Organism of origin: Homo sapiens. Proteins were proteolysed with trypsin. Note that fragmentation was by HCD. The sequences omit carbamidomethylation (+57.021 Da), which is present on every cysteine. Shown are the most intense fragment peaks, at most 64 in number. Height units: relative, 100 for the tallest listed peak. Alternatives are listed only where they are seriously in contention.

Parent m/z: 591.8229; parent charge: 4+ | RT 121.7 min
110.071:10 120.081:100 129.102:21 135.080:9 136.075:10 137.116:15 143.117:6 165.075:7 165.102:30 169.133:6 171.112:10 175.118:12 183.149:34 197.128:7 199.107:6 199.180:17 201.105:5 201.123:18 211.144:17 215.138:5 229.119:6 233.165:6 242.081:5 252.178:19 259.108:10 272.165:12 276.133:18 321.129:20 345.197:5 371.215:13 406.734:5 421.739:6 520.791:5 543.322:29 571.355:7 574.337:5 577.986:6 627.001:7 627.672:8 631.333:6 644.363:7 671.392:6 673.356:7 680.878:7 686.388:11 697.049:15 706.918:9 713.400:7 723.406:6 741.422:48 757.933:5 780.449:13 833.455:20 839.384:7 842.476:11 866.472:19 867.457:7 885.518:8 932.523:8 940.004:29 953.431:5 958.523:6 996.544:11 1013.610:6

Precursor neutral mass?
The m/z less the proton mass (1.00728), all multiplied by 4, is 2363.262 Da.

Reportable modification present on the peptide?
None to report.

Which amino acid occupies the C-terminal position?
Arginine, R.

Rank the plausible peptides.
FQPLFGDFAAEKKNQLELLR
Est. probability: 0.99

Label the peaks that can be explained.
immonium F = 120.081, y1 = 175.118, b2-NH3 = 259.108, b2 = 276.133, a3 = 345.197, y9++ = 571.355, y15+++ = 577.986, y16+++ = 627.001, y11++ = 671.392, y18+++ = 697.049, y12++ = 706.918, y13++ = 780.449, y15++ = 866.472, y7 = 885.518, y16++ = 940.004, y17++ = 996.544, y8 = 1013.610

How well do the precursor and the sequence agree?
Calculated m/z: 591.8232; error: -0.5 ppm.

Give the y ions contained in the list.
y1, y7, y8, y9, y11, y12, y13, y15, y16, y17 and y18.

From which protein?
Ribosome biogenesis regulatory protein homolog (RRS1, Q15050), residues 254 to 273.